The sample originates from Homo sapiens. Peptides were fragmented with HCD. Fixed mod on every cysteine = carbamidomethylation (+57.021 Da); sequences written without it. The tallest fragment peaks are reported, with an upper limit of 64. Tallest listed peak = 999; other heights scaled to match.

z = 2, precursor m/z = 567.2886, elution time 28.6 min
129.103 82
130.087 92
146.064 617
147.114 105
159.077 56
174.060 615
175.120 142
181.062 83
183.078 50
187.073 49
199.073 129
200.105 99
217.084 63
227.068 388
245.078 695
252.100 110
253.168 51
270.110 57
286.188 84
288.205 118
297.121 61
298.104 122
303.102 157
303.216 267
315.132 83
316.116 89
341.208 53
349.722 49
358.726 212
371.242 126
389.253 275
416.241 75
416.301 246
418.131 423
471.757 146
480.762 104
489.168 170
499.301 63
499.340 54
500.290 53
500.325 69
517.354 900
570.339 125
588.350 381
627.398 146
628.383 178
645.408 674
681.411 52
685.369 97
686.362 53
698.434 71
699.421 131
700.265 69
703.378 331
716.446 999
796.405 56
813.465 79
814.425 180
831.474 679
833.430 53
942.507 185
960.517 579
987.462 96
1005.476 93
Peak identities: 147.114 -> y1 +K; 303.216 -> y2 +R; 416.301 -> y3 +L; 517.354 -> y4 +T; 645.408 -> y5 +Q; 716.446 -> y6 +A; 358.726 -> y6^2; 831.474 -> y7 +D; 416.241 -> y7^2; 960.517 -> y8 +E; 480.762 -> y8^2; 174.060 -> b1 +[Acetyl]-M; 303.102 -> b2 +E; 418.131 -> b3 +D; 489.168 -> b4 +A; 987.462 -> b8; 129.103 -> y1-H2O; 130.087 -> y1-NH3; 286.188 -> y2-NH3; 499.340 -> y4-H2O; 500.325 -> y4-NH3; 627.398 -> y5-H2O; 628.383 -> y5-NH3; 698.434 -> y6-H2O; 699.421 -> y6-NH3; 349.722 -> y6-H2O^2; 813.465 -> y7-H2O; 942.507 -> y8-H2O; 471.757 -> y8-H2O^2; 700.265 -> b6-H2O; 146.064 -> a1; 159.077 -> internal-DA-CO; 187.073 -> internal-DA; 200.105 -> internal-AQ; 217.084 -> internal-ED-CO; 227.068 -> internal-ED-H2O; 245.078 -> internal-ED; 298.104 -> internal-EDA-H2O; 315.132 -> internal-DAQ; 316.116 -> internal-EDA; 371.242 -> internal-TLR; 499.301 -> internal-QTLR
Candidate: [Acetyl]-MEDAQTLRK
P(correct): 0.99
Calculated mass: 1132.5547 Da | Precursor error: +7.0 ppm | Explained intensity: 80% | Bonds covered: 8 of 8 | Organism: Homo sapiens | Precursor neutral mass: 1132.563 Da | Order not shown by the fragments: none